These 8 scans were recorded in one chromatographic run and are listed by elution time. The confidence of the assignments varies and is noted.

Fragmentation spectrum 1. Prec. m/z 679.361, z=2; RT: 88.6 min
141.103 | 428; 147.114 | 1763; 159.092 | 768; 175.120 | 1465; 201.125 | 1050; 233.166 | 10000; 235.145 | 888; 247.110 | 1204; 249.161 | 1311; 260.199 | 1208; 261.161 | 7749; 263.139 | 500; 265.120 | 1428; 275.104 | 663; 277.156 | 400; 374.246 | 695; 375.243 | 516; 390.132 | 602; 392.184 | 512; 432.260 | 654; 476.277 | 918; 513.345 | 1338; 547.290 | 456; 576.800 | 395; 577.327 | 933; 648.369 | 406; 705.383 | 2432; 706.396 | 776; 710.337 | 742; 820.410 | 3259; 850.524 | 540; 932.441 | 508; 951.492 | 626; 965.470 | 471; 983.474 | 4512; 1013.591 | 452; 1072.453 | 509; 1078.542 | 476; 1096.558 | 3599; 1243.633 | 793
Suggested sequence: IFLYDGATSELK selected as M+1
Probability: 0.99
Formula: C63H97N13O20
Theoretical neutral mass: 1355.6973 Da
Share of listed intensity explained: 71%
Bonds covered: 9 of 11
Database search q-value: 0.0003
Taxon: Bombyx mori
Measured neutral mass: 1356.707 Da (M+1 peak)
Explained peaks:
141.103 | 428 = ?; 147.114 | 1763 = y1; 159.092 | 768 = ?; 175.120 | 1465 = ?; 201.125 | 1050 = ?; 233.166 | 10000 = a2; 235.145 | 888 = ?; 247.110 | 1204 = ?; 249.161 | 1311 = LY-CO internal; 260.199 | 1208 = y2; 261.161 | 7749 = b2; 263.139 | 500 = ?; 265.120 | 1428 = ?; 275.104 | 663 = ?; 277.156 | 400 = LY internal; 374.246 | 695 = b3; 375.243 | 516 = ?; 390.132 | 602 = ?; 392.184 | 512 = LYD internal; 432.260 | 654 = ?; 476.277 | 918 = y4; 513.345 | 1338 = ?; 547.290 | 456 = ?; 576.800 | 395 = ?; 577.327 | 933 = y5; 648.369 | 406 = ?; 705.383 | 2432 = y7; 706.396 | 776 = ?; 710.337 | 742 = ?; 820.410 | 3259 = y8; 850.524 | 540 = ?; 932.441 | 508 = ?; 951.492 | 626 = ?; 965.470 | 471 = y9-H2O; 983.474 | 4512 = y9; 1013.591 | 452 = ?; 1072.453 | 509 = ?; 1078.542 | 476 = y10-H2O; 1096.558 | 3599 = y10; 1243.633 | 793 = y11

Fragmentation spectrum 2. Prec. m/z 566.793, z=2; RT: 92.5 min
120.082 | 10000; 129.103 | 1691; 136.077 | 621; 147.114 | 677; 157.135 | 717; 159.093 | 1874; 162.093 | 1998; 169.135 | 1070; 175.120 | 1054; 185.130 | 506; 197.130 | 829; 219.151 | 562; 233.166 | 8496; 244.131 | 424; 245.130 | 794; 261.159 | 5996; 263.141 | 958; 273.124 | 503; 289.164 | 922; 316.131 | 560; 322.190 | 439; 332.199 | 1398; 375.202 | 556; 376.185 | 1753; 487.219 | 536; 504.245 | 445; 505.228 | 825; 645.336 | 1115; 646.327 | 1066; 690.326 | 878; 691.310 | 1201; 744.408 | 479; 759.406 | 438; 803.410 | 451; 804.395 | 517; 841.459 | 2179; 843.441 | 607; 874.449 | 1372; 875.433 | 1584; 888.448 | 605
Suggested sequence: MLELLEN[Deamidated]GGR
Probability: 0.70
Not ruled out: anything else, 0.30
Measured neutral mass: 1131.571 Da
Explained peaks:
120.082 | 10000 = ?; 129.103 | 1691 = ?; 136.077 | 621 = ?; 147.114 | 677 = ?; 157.135 | 717 = ?; 159.093 | 1874 = ?; 162.093 | 1998 = ?; 169.135 | 1070 = ?; 175.120 | 1054 = y1; 185.130 | 506 = ?; 197.130 | 829 = ?; 219.151 | 562 = ?; 233.166 | 8496 = ?; 244.131 | 424 = ?; 245.130 | 794 = ?; 261.159 | 5996 = ?; 263.141 | 958 = ?; 273.124 | 503 = ?; 289.164 | 922 = y3; 316.131 | 560 = ?; 322.190 | 439 = ?; 332.199 | 1398 = ?; 375.202 | 556 = ?; 376.185 | 1753 = ?; 487.219 | 536 = ?; 504.245 | 445 = ?; 505.228 | 825 = ?; 645.336 | 1115 = ?; 646.327 | 1066 = y6; 690.326 | 878 = ?; 691.310 | 1201 = ?; 744.408 | 479 = ?; 759.406 | 438 = y7; 803.410 | 451 = ?; 804.395 | 517 = ?; 841.459 | 2179 = ?; 843.441 | 607 = ?; 874.449 | 1372 = ?; 875.433 | 1584 = ?; 888.448 | 605 = y8

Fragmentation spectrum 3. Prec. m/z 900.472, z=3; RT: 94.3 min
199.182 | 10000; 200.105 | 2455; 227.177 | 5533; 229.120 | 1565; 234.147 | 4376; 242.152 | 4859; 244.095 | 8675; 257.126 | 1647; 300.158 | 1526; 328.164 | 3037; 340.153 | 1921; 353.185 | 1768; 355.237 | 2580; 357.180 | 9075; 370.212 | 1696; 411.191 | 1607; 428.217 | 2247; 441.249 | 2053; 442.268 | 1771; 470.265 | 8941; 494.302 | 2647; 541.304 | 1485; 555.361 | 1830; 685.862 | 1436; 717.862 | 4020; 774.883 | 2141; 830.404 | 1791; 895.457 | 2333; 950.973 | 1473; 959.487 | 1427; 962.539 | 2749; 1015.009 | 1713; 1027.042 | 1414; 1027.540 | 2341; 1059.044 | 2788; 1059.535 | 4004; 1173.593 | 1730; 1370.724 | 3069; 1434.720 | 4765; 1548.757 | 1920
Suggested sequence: ILQDIAQQLQNPNNMPK[Carbamidomethyl]SDFLSK
Probability: 0.30
Not ruled out: ILQDIAQQLQNPNNM[Carbamidomethyl]PKSDFLSK, 0.05; anything else, 0.65
Measured neutral mass: 2698.394 Da
Explained peaks for the leading candidate:
199.182 | 10000 = a2; 200.105 | 2455 = AQ internal; 227.177 | 5533 = b2; 229.120 | 1565 = DI internal; 234.147 | 4376 = y2; 242.152 | 4859 = LQ internal; 244.095 | 8675 = QD internal; 257.126 | 1647 = QQ internal; 300.158 | 1526 = DIA internal; 328.164 | 3037 = AQQ internal; 340.153 | 1921 = ?; 353.185 | 1768 = ?; 355.237 | 2580 = b3; 357.180 | 9075 = LQD internal; 370.212 | 1696 = QQL internal; 411.191 | 1607 = ?; 428.217 | 2247 = QDIA internal; 441.249 | 2053 = IAQQ internal; 442.268 | 1771 = a4; 470.265 | 8941 = b4; 494.302 | 2647 = y4; 541.304 | 1485 = ?; 555.361 | 1830 = ?; 685.862 | 1436 = ?; 717.862 | 4020 = y12++; 774.883 | 2141 = y13++; 830.404 | 1791 = y14-NH3++; 895.457 | 2333 = y15++; 950.973 | 1473 = y16-NH3++; 959.487 | 1427 = y16++; 962.539 | 2749 = ?; 1015.009 | 1713 = y17-NH3++; 1027.042 | 1414 = ?; 1027.540 | 2341 = ?; 1059.044 | 2788 = y18++; 1059.535 | 4004 = ?; 1173.593 | 1730 = ?; 1370.724 | 3069 = ?; 1434.720 | 4765 = y12; 1548.757 | 1920 = y13

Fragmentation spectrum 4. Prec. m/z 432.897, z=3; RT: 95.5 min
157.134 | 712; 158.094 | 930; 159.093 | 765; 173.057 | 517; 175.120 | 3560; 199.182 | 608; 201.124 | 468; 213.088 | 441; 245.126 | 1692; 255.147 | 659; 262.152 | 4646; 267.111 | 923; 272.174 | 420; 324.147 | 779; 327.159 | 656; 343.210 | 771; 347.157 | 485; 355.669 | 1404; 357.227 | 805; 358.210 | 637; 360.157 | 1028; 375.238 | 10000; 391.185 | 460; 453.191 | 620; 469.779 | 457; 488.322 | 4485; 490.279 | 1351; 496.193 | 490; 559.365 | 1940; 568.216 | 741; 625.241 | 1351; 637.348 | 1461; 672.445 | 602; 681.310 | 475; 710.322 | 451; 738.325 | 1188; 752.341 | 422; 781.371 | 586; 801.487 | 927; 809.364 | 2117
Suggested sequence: GN[Deamidated]WHELAILSR
Probability: 0.95
Formula: C58H89N17O17
Theoretical neutral mass: 1295.6622 Da
Share of listed intensity explained: 78%
Bonds covered: 9 of 10
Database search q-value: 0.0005
Measured neutral mass: 1295.669 Da
Explained peaks:
157.134 | 712 = ?; 158.094 | 930 = y1-NH3; 159.093 | 765 = imm(W); 173.057 | 517 = b2; 175.120 | 3560 = y1; 199.182 | 608 = ?; 201.124 | 468 = LS internal; 213.088 | 441 = ?; 245.126 | 1692 = y2-NH3; 255.147 | 659 = ?; 262.152 | 4646 = y2; 267.111 | 923 = HE internal; 272.174 | 420 = ?; 324.147 | 779 = WH internal; 327.159 | 656 = ?; 343.210 | 771 = ?; 347.157 | 485 = ?; 355.669 | 1404 = ?; 357.227 | 805 = y3-H2O; 358.210 | 637 = y3-NH3; 360.157 | 1028 = ?; 375.238 | 10000 = y3; 391.185 | 460 = ?; 453.191 | 620 = WHE internal; 469.779 | 457 = y8++; 488.322 | 4485 = y4; 490.279 | 1351 = ?; 496.193 | 490 = b4; 559.365 | 1940 = y5; 568.216 | 741 = N[Deamidated]WHE internal; 625.241 | 1351 = b5; 637.348 | 1461 = ?; 672.445 | 602 = y6; 681.310 | 475 = ?; 710.322 | 451 = ?; 738.325 | 1188 = b6; 752.341 | 422 = ?; 781.371 | 586 = a7; 801.487 | 927 = y7; 809.364 | 2117 = b7

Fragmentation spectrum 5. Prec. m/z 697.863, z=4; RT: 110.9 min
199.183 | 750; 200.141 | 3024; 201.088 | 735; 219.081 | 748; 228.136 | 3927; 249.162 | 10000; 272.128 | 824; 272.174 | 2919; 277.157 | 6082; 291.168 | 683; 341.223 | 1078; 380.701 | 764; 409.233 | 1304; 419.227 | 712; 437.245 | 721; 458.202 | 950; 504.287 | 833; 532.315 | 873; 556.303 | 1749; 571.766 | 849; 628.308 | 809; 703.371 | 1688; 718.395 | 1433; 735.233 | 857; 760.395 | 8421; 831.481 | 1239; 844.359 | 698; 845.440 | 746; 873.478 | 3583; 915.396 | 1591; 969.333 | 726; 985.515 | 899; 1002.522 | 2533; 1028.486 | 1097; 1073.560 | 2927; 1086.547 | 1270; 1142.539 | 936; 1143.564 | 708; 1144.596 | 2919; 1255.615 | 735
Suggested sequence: YLINISN[Deamidated]NRNQEAIAAEIGFFHPR
Probability: 0.65
Not ruled out: YLINISNNRN[Deamidated]QEAIAAEIGFFHPR, 0.15; YLINISNN[Deamidated]RNQEAIAAEIGFFHPR, 0.15
Measured neutral mass: 2787.423 Da
Explained peaks for the leading candidate:
199.183 | 750 = ?; 200.141 | 3024 = IN-CO internal; 201.088 | 735 = EA internal; 219.081 | 748 = ?; 228.136 | 3927 = IN internal; 249.162 | 10000 = a2; 272.128 | 824 = AAE internal; 272.174 | 2919 = y2; 277.157 | 6082 = b2; 291.168 | 683 = ?; 341.223 | 1078 = LIN internal; 380.701 | 764 = y6++; 409.233 | 1304 = y3; 419.227 | 712 = ?; 437.245 | 721 = y7++; 458.202 | 950 = ?; 504.287 | 833 = b4; 532.315 | 873 = ?; 556.303 | 1749 = y4; 571.766 | 849 = ?; 628.308 | 809 = ?; 703.371 | 1688 = y5; 718.395 | 1433 = ?; 735.233 | 857 = ?; 760.395 | 8421 = y6; 831.481 | 1239 = ?; 844.359 | 698 = ?; 845.440 | 746 = ?; 873.478 | 3583 = y7; 915.396 | 1591 = ?; 969.333 | 726 = ?; 985.515 | 899 = y17++; 1002.522 | 2533 = y8; 1028.486 | 1097 = ?; 1073.560 | 2927 = y9; 1086.547 | 1270 = y19++; 1142.539 | 936 = ?; 1143.564 | 708 = ?; 1144.596 | 2919 = y10; 1255.615 | 735 = ?

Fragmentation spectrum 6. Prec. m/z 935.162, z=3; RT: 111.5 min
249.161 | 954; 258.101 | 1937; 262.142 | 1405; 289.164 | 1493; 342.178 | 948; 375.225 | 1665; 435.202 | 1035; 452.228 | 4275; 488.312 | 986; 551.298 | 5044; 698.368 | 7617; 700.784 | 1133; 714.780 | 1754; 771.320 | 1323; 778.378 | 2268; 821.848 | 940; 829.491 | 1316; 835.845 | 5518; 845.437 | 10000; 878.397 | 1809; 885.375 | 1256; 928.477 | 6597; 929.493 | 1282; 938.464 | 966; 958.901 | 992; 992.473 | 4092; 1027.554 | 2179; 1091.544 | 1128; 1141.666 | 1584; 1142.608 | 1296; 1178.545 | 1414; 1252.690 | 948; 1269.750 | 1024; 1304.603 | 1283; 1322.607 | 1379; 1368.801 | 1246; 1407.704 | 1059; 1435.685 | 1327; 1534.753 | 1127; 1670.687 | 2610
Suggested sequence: KS[Formyl]LEYESQGQGSIVQNVVNNLIIDK
Probability: 0.20
Not ruled out: [Formyl]-KSLEYESQGQGSIVQNVVNNLIIDK, 0.15; anything else, 0.65
Measured neutral mass: 2802.464 Da
Explained peaks for the leading candidate:
249.161 | 954 = ?; 258.101 | 1937 = ?; 262.142 | 1405 = y2; 289.164 | 1493 = ?; 342.178 | 948 = ?; 375.225 | 1665 = y3; 435.202 | 1035 = ?; 452.228 | 4275 = ?; 488.312 | 986 = y4; 551.298 | 5044 = ?; 698.368 | 7617 = ?; 700.784 | 1133 = ?; 714.780 | 1754 = ?; 771.320 | 1323 = ?; 778.378 | 2268 = b6; 821.848 | 940 = ?; 829.491 | 1316 = y7; 835.845 | 5518 = ?; 845.437 | 10000 = ?; 878.397 | 1809 = ?; 885.375 | 1256 = ?; 928.477 | 6597 = ?; 929.493 | 1282 = precursor-NH3+++; 938.464 | 966 = b17++; 958.901 | 992 = ?; 992.473 | 4092 = ?; 1027.554 | 2179 = ?; 1091.544 | 1128 = ?; 1141.666 | 1584 = y10; 1142.608 | 1296 = ?; 1178.545 | 1414 = b10; 1252.690 | 948 = y11-NH3; 1269.750 | 1024 = ?; 1304.603 | 1283 = ?; 1322.607 | 1379 = b12; 1368.801 | 1246 = y12; 1407.704 | 1059 = ?; 1435.685 | 1327 = b13; 1534.753 | 1127 = b14; 1670.687 | 2610 = ?

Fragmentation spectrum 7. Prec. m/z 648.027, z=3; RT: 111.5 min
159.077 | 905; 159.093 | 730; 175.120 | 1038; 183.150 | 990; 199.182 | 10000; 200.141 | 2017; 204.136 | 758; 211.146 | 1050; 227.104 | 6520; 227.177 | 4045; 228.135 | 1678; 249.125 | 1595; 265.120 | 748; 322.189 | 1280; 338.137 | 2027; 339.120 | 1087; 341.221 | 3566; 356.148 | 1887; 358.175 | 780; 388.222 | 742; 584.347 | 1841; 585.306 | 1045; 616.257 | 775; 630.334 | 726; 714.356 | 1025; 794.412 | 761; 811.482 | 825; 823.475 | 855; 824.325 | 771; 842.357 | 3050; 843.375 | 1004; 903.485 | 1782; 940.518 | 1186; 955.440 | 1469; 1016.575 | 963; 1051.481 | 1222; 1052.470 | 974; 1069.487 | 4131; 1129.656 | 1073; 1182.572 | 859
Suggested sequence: TGTENPLVLIDEVDKIGK selected as M+1
Probability: 0.90
Formula: C85H145N21O30
Theoretical neutral mass: 1940.0466 Da
Share of listed intensity explained: 9%
Bonds covered: 5 of 17
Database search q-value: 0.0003
Measured neutral mass: 1941.059 Da (M+1 peak)
Explained peaks:
159.077 | 905 = b2; 159.093 | 730 = ?; 175.120 | 1038 = ?; 183.150 | 990 = ?; 199.182 | 10000 = ?; 200.141 | 2017 = ?; 204.136 | 758 = y2; 211.146 | 1050 = ?; 227.104 | 6520 = ?; 227.177 | 4045 = ?; 228.135 | 1678 = ?; 249.125 | 1595 = ?; 265.120 | 748 = ?; 322.189 | 1280 = ?; 338.137 | 2027 = ?; 339.120 | 1087 = ?; 341.221 | 3566 = ?; 356.148 | 1887 = ?; 358.175 | 780 = ?; 388.222 | 742 = ?; 584.347 | 1841 = ?; 585.306 | 1045 = ?; 616.257 | 775 = ?; 630.334 | 726 = ?; 714.356 | 1025 = ?; 794.412 | 761 = b8-H2O; 811.482 | 825 = ?; 823.475 | 855 = ?; 824.325 | 771 = ?; 842.357 | 3050 = ?; 843.375 | 1004 = ?; 903.485 | 1782 = y8; 940.518 | 1186 = ?; 955.440 | 1469 = ?; 1016.575 | 963 = y9; 1051.481 | 1222 = ?; 1052.470 | 974 = ?; 1069.487 | 4131 = ?; 1129.656 | 1073 = y10; 1182.572 | 859 = ?

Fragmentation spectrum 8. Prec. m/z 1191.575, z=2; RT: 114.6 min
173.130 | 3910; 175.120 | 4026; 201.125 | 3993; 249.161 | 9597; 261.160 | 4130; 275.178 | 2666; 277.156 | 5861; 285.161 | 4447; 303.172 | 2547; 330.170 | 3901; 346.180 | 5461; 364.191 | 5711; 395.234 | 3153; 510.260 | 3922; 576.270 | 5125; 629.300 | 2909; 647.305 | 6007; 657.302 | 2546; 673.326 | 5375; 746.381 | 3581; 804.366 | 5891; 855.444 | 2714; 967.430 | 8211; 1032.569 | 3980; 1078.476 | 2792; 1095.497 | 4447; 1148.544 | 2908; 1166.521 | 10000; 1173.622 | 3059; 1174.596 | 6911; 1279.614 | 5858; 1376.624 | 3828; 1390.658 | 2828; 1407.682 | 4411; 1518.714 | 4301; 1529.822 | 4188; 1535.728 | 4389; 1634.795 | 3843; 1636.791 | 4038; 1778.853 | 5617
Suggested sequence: [Acetyl]-LFGTDAVFLSFGDDKGFDFNK
Probability: 0.35
Not ruled out: anything else, 0.65
Measured neutral mass: 2381.135 Da
Explained peaks:
173.130 | 3910 = ?; 175.120 | 4026 = ?; 201.125 | 3993 = ?; 249.161 | 9597 = ?; 261.160 | 4130 = y2; 275.178 | 2666 = a2; 277.156 | 5861 = ?; 285.161 | 4447 = b2-H2O; 303.172 | 2547 = b2; 330.170 | 3901 = ?; 346.180 | 5461 = ?; 364.191 | 5711 = ?; 395.234 | 3153 = ?; 510.260 | 3922 = ?; 576.270 | 5125 = b5; 629.300 | 2909 = b6-H2O; 647.305 | 6007 = b6; 657.302 | 2546 = ?; 673.326 | 5375 = ?; 746.381 | 3581 = b7; 804.366 | 5891 = ?; 855.444 | 2714 = y7; 967.430 | 8211 = ?; 1032.569 | 3980 = ?; 1078.476 | 2792 = ?; 1095.497 | 4447 = ?; 1148.544 | 2908 = ?; 1166.521 | 10000 = ?; 1173.622 | 3059 = ?; 1174.596 | 6911 = ?; 1279.614 | 5858 = ?; 1376.624 | 3828 = y12; 1390.658 | 2828 = ?; 1407.682 | 4411 = ?; 1518.714 | 4301 = ?; 1529.822 | 4188 = ?; 1535.728 | 4389 = ?; 1634.795 | 3843 = ?; 1636.791 | 4038 = y14; 1778.853 | 5617 = ?

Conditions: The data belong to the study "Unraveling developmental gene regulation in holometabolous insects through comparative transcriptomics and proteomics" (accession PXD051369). The sample under study is from Bombyx mori. The sample: material: whole animal; time: egg, freshly laid (white); stage: egg. The digesting enzyme was trypsin. Fragmentation by HCD; spectra measured on Orbitrap Exploris 480.